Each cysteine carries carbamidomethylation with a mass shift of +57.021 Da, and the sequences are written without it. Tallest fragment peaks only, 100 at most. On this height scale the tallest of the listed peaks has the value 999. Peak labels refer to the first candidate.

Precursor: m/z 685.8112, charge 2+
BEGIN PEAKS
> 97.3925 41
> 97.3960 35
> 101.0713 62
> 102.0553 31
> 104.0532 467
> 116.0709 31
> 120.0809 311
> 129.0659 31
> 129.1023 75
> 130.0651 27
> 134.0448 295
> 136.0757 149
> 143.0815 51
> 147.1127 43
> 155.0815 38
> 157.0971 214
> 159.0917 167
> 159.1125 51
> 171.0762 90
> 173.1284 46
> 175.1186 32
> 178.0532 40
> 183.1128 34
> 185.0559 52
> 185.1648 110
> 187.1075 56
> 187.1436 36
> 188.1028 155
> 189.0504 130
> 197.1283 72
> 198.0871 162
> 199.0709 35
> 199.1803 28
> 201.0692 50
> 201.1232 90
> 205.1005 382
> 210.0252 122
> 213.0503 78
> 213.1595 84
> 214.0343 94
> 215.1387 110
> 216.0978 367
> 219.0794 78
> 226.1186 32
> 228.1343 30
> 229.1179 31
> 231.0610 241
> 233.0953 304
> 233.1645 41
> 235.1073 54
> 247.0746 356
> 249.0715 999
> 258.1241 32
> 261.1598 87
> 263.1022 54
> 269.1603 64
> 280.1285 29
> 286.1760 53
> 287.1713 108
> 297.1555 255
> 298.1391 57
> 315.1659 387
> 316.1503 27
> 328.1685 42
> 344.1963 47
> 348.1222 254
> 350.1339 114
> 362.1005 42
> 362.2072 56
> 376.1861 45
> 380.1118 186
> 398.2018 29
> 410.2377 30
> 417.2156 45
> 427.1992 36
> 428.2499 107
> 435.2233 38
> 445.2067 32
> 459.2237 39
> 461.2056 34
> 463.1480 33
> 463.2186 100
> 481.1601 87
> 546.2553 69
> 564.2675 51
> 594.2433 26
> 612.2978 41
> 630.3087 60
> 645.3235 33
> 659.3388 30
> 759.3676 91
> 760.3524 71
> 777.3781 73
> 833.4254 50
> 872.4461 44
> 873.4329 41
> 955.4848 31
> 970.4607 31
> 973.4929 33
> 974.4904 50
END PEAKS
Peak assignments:
134.0448  y(1)
249.0715  y(2)
380.1118  y(3)
481.1601  y(4)
594.2433  y(5)
216.0978  b(2)
315.1659  b(3)
428.2499  b(4)
630.3087  b(6)
777.3781  b(7)
231.0610  y(2)-H2O
362.1005  y(3)-H2O
463.1480  y(4)-H2O
198.0871  b(2)-H2O
199.0709  b(2)-NH3
297.1555  b(3)-H2O
298.1391  b(3)-NH3
410.2377  b(4)-H2O
612.2978  b(6)-H2O
759.3676  b(7)-H2O
760.3524  b(7)-NH3
872.4461  b(8)-H2O
873.4329  b(8)-NH3
973.4929  b(9)-H2O
974.4904  b(9)-NH3
188.1028  a(2)
287.1713  a(3)
173.1284  internal-TV-CO
183.1128  internal-TV-H2O
185.1648  internal-VL-CO
187.1436  internal-LT-CO
197.1283  internal-LT-H2O
201.1232  internal-TV
205.1005  internal-TM-CO
213.1595  internal-VL
215.1387  internal-LT
219.0794  internal-MD-CO
233.0953  internal-TM
233.1645  internal-FL-CO
235.1073  internal-DF-CO
247.0746  internal-MD
261.1598  internal-FL
263.1022  internal-DF
316.1503  internal-LSD
344.1963  internal-FLT-H2O
348.1222  internal-TMD
350.1339  internal-SDF
362.2072  internal-FLT
376.1861  internal-DFL
461.2056  internal-LTMD
463.2186  internal-LSDF
104.0532  immonium M
120.0809  immonium F
Proposed peptide: NTVLSDFLTMDD
Assignment confidence: secure
Mass error: +0.5 ppm | Backbone bonds with an ion: 9 of 11 | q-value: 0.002 | Neutral mass: 1369.608 Da | Cleavage: one end was not made by the enzyme

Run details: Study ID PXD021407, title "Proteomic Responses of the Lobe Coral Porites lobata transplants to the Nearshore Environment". The sample was taken from Porites lobata. Reciprocal transplant experiment with lobe coral colonies from a polluted nearshore site and a less polluted offshore site, testing whether the populations are locally adapted. Fragments of three colonies per population were back- or cross-transplanted for 30 days (4 origin-by-site treatments) and the coral host proteome was compared. Recorded for this sample: material: coral fragment; extract: host S9 post-mitochondrial protein fraction, tryptic digest. Proteins were subjected to digestion with trypsin. Instrument: Q Exactive, HCD.